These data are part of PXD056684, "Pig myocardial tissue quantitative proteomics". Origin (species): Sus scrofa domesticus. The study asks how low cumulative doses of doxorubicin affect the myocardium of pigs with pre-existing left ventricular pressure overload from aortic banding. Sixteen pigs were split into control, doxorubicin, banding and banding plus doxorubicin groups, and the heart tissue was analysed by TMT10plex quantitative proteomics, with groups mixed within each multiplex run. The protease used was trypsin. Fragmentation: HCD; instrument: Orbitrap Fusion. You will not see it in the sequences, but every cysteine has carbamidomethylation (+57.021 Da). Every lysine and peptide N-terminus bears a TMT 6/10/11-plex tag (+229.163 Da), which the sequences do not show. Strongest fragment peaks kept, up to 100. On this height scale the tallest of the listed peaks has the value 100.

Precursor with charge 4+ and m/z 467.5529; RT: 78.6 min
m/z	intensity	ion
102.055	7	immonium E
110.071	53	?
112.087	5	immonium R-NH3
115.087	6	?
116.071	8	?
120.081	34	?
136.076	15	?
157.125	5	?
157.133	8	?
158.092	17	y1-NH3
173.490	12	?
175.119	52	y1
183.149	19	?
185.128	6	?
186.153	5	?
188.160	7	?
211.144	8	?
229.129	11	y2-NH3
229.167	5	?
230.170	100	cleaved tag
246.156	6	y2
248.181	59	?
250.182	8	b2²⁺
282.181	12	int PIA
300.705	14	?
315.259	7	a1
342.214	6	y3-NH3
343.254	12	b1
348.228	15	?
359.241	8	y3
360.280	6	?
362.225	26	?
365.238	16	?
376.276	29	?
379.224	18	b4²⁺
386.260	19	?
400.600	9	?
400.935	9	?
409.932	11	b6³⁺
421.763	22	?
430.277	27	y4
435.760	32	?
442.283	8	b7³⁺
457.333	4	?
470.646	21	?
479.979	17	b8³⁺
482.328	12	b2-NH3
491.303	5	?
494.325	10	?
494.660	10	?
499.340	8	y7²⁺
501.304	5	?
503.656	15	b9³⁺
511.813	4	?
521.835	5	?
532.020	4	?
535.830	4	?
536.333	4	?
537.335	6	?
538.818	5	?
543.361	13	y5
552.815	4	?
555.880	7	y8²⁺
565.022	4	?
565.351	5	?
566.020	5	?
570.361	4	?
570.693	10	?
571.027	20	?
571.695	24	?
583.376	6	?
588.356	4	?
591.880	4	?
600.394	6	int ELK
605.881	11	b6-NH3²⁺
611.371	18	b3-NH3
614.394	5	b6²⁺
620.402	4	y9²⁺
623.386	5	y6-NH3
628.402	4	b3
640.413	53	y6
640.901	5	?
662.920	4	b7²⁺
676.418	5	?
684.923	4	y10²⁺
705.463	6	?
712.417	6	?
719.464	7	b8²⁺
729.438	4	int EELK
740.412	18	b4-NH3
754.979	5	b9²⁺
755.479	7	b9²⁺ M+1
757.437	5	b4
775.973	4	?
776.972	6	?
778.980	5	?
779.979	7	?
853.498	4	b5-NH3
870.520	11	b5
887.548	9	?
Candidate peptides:
1. LREELKPIALAR [0.99]
Modified residues: only the fixed ones
Elemental formula: C79[13C]8H153N21[15N]2O21
Precursor error: +0.2 ppm
Matched intensity: 45%
Precursor neutral mass: 1866.182 Da